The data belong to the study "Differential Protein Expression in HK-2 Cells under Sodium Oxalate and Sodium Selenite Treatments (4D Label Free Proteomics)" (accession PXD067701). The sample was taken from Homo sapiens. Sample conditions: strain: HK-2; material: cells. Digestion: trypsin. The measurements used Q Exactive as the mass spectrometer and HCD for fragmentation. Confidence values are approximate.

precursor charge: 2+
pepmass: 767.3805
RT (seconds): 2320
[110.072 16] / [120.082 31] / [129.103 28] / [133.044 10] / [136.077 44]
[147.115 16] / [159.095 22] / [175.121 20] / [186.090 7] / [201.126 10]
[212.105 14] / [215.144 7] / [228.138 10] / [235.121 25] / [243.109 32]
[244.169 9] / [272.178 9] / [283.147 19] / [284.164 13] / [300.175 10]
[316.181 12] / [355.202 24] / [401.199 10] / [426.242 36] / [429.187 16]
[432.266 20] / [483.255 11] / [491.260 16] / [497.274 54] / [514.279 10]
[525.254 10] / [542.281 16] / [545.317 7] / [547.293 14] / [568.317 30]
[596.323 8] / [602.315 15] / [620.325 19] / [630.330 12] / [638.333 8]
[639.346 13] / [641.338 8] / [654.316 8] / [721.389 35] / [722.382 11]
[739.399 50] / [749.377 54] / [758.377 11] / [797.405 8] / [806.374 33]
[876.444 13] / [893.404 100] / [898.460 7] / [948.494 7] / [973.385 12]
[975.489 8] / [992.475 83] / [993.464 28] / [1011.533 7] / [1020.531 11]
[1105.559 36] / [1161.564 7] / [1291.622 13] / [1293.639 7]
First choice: GGQWLVSGSDDGSLR
Assignment confidence: 99%
Other possibilities: none
PTMs: none | Elemental formula: C64H100N20O24 | Precursor mass error: +16.0 ppm | Protein: Ribosome biogenesis protein BOP1 (BOP1, Q14137) | Residues: 424-438 | Observed mass: 1532.746 Da
Assigned peaks: {"159.095": "imm W", "175.121": "y1", "243.109": "b3", "401.199": "a4", "429.187": "b4", "432.266": "y4", "514.279": "a5", "525.254": "b5-NH3", "542.281": "b5", "547.293": "y5", "641.338": "b6", "758.377": "p-H2O²⁺", "806.374": "y8", "893.404": "y9", "992.475": "y10", "1105.559": "y11", "1291.622": "y12"}